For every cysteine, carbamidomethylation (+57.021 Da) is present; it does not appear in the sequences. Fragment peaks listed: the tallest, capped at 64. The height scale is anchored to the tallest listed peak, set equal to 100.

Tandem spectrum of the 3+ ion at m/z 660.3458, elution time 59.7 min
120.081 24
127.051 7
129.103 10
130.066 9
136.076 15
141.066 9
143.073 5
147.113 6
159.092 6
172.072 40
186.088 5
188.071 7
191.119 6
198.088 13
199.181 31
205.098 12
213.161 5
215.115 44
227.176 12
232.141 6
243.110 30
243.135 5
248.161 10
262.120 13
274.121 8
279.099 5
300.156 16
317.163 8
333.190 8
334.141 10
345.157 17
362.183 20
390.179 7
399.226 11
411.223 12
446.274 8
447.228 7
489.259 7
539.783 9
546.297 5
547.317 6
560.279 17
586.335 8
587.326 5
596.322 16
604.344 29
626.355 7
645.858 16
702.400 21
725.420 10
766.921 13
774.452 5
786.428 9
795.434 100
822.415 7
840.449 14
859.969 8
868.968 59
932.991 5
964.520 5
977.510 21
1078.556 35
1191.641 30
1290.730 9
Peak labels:
mz,ion
147.113,y1+ +K
248.161,y2+ +T
411.223,y3+ +Y
626.355,y5+ +SK
725.420,y6+ +V
840.449,y7+ +D
977.510,y8+ +H
489.259,y8++
1078.556,y9+ +T
539.783,y9++
1191.641,y10+ +I
596.322,y10++
645.858,y11++ +V
702.400,y12++ +L
766.921,y13++ +E
795.434,y14++ +G
868.968,y15++ +F
932.991,y17++ +GA
172.072,b3+ +GGG
243.110,b4+ +A
390.179,b5+ +F
129.103,y1-H2O+
786.428,y14-H2O++
859.969,y15-H2O++
215.115,a4+
362.183,a5+
186.088,int. GGA
205.098,int. FG
213.161,int. LV
243.135,int. EL
300.156,int. GEL
334.141,int. FGE
399.226,int. GELV
447.228,int. FGEL
120.081,imm. F
136.076,imm. Y
What it could be:
#1 GGGAFGELVITHDVSKYTK (almost certain, 99%)
Molecular formula: C89H139N23O28
Monoisotopic mass: 1978.0160 Da
Precursor error: -0.2 ppm
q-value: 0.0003
Order not shown by the fragments: S15-K16

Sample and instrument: The protein sample was treated with trypsin for digestion. Instrument used: Q Exactive. Fragmentation used: HCD.